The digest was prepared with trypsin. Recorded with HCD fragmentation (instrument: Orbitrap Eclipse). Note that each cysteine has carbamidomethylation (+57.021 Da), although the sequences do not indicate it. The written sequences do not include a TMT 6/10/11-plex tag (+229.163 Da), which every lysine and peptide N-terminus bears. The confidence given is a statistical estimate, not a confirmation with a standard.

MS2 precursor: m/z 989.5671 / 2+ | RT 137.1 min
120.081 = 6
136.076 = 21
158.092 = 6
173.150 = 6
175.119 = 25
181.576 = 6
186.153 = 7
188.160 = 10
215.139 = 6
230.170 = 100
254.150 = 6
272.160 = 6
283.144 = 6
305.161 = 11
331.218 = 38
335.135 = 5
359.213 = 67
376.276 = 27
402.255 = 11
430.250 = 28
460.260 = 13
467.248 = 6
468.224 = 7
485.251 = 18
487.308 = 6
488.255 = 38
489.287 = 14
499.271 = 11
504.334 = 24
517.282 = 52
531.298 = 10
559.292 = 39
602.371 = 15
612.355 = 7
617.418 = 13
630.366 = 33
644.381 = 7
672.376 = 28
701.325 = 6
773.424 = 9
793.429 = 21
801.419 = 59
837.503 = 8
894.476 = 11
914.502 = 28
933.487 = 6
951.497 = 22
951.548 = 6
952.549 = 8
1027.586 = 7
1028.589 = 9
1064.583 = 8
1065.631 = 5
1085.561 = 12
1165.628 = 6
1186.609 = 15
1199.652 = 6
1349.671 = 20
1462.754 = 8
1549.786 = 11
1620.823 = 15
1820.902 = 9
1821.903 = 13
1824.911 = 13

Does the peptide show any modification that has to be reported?
No, none.

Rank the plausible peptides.
EEALELINGYIQK (firm)

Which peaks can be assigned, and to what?
imm(Y)	136.08
intact tag	230.17
a1	331.22
int. NGY	335.14
b1	359.21
y1	376.28
a2	460.26
y2-NH3	487.31
b2	488.26
y2	504.33
a3	531.30
b3	559.29
y3	617.42
a4	644.38
b4	672.38
a5	773.42
b5	801.42
y5	837.50
b6	914.50
y6	951.55
b7	1027.59
b7 M+1	1028.59
Probably mixed in: EASIYTGITLSEYFR, charge 2, m/z 990.02; its peaks: y1 175.12, b2 430.25, y3 485.25, b3 517.28, b4 630.37, y5 701.33, b5 793.43, b6 894.48, b7 951.50, b8 1064.58, y9 1085.56, b9 1165.63, y10 1186.61, y11 1349.67, y12 1462.75, y13 1549.79, y14 1620.82